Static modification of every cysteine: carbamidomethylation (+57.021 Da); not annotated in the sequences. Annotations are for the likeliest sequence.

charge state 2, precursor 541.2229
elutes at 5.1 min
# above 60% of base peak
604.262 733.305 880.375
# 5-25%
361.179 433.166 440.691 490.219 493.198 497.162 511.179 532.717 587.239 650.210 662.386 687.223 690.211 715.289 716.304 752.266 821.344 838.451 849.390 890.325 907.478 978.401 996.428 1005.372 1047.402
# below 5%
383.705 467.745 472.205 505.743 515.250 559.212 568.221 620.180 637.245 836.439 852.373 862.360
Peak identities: 361.179 y3, 490.219 y4, 604.262 y5, 733.305 y6, 880.375 y7, 440.691 y7++, 472.205 y4-H2O, 587.239 y5-NH3, 715.289 y6-H2O, 862.360 y7-H2O, 532.717 precursor-NH3++
Best match: SNFENEGER
Chance of being right: 99%
Modified residues: none | Formula: C43H64N14O19 | Precursor error: -14.8 ppm | Explained intensity: 62% | Protein's organism: Periconia digitata

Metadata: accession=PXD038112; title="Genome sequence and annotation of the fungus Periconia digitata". The sample was prepared from Periconia digitata. Proteins were cut into peptides with trypsin. Instrument: timsTOF Pro.